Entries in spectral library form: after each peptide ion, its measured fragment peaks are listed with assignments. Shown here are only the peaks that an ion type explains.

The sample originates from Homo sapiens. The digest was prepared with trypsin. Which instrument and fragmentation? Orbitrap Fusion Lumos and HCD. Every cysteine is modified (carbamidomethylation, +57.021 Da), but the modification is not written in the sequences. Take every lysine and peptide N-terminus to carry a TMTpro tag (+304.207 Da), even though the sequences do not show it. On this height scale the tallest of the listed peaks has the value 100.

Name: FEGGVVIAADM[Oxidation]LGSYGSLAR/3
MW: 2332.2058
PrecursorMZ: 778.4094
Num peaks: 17
175.12 11 y1
503.29 15 y5
666.36 12 y6
695.37 38 b4
753.39 14 y7
766.44 14 a5
794.44 100 b5
810.41 59 y8
893.51 80 b6
923.49 26 y9
1006.53 10 y10-CH4SO
1006.59 19 b7
1077.63 8 b8
1121.56 11 y11-CH4SO
1185.56 9 y11
1192.59 18 y12-CH4SO
1263.63 15 y13-CH4SO
Assignment confidence: secure, 99%

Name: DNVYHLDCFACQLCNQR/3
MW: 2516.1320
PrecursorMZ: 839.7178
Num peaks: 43
110.07 61 imm(H)
136.08 22 imm(Y)
175.12 9 y1
223.15 5 internal HL-CO
251.15 6 internal HL
273.13 4 internal YH-CO
301.13 6 internal YH
303.18 5 y2
366.18 7 internal HLD
400.19 4 y3-NH3
417.22 7 y3
420.24 10 b1
467.24 45 b5^2+
523.78 9 b6^2+
534.28 24 b2
560.22 3 y4-NH3
577.25 17 y4
581.30 38 b7^2+
605.36 13 a3
633.35 63 b3
661.31 16 b8^2+
690.33 13 y5
734.85 9 b9^2+
768.42 14 a4
770.36 11 b10^2+
796.42 100 b4
801.37 3 y6-NH3
818.39 13 y6
850.38 3 b11^2+
861.37 7 y13^2+
905.48 4 a5
914.41 5 b12^2+
933.47 10 b5
961.40 4 y7-NH3
978.42 34 y7
1049.46 44 y8
1196.53 26 y9
1339.53 3 y10-NH3
1356.56 36 y10
1454.56 6 y11-NH3
1471.59 50 y11
1584.67 31 y12
1721.73 8 y13
Assignment confidence: secure, 99%

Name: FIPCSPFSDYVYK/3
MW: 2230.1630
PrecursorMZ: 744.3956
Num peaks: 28
120.08 6 imm(F)
136.08 19 imm(Y)
217.13 16 internal PF-CO
245.13 5 internal PF
258.09 5 internal PC
305.21 7 cleaved tag
314.15 3 internal SPF-H2O
332.16 8 internal SPF
345.12 6 internal PCS
366.13 3 internal SDY
424.29 7 a1
447.19 21 internal PFSD
451.32 43 y1
452.28 42 b1
537.37 8 a2
565.37 100 b2
610.25 3 internal PFSDY
614.38 83 y2
713.45 23 y3
794.46 3 a4
822.45 14 b4
876.51 7 y4
881.49 5 a5
891.47 12 b5-H2O
909.48 36 b5
991.54 5 y5
1078.57 5 y6
1355.66 4 b9
Assignment confidence: secure, 99%

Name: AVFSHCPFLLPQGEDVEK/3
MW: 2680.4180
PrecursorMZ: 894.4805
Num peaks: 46
110.07 12 imm(H)
217.13 13 internal PF-CO
226.12 9 internal PQ
245.13 14 internal PF
298.10 3 internal HC
305.21 4 cleaved tag
358.21 20 internal PFL
376.25 7 b1
405.16 12 internal CPF
412.18 5 internal PQGE
414.74 8 b5-H2O^2+
423.74 21 b5^2+
451.32 26 y1
475.32 11 b2
503.76 90 b6^2+
518.24 5 internal CPFL
527.21 7 internal PQGED
552.29 8 b7^2+
562.35 3 y2-H2O
580.36 27 y2
603.32 18 y8^2+
622.39 13 b3
625.82 70 b8^2+
679.43 22 y3
682.36 35 b9^2+
691.41 6 b4-H2O
709.42 28 b4
738.90 6 b10^2+
739.40 9 b10^2+ 13C
794.46 15 y4
818.48 10 a5
828.47 8 b5-H2O
846.48 27 b5
923.50 5 y5
978.51 13 a6
980.52 31 y6
1006.51 31 b6
1091.55 6 y7-NH3
1108.58 5 y7
1187.62 5 y8-H2O
1188.62 5 y8-H2O 13C
1205.63 100 y8
1250.63 5 b8
1318.72 12 y9
1363.72 10 b9
1476.80 7 b10
Assignment confidence: secure, 99%